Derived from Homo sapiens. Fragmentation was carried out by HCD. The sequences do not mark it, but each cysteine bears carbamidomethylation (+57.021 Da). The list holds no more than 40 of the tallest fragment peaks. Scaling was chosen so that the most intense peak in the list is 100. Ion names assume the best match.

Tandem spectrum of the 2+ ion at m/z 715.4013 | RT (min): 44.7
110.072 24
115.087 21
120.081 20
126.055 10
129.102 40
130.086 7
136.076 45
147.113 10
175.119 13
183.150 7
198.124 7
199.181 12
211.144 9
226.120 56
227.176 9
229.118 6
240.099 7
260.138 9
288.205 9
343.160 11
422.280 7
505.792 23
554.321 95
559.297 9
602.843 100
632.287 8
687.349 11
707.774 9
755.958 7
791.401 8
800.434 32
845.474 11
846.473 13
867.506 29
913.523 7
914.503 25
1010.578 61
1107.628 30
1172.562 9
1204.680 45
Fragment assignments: 175.119 -> y(1) +R; 559.297 -> y(4) +QQQ; 687.349 -> y(5) +Q; 800.434 -> y(6) +L; 913.523 -> y(7) +L; 1010.578 -> y(8) +P; 505.792 -> y(8)^2+; 1107.628 -> y(9) +P; 554.321 -> y(9)^2+; 1204.680 -> y(10) +P; 602.843 -> y(10)^2+; 226.120 -> b(2) +PQ; 198.124 -> a(2); 183.150 -> internal-PL-28; 199.181 -> internal-LL-28; 211.144 -> internal-PL; 227.176 -> internal-LL
Rank 1: PQPPPLLQQQQR (0.99)
Error: +3.0 ppm | Matched intensity: 61% | Bonds covered: 8 of 11 | Protein: CUGBP Elav-like family member 5 (CELF5, Q8N6W0) | Residues: 383-394 | Protein's organism: Homo sapiens | Neutral mass: 1428.788 Da | Residues the ladder does not order: P1-Q2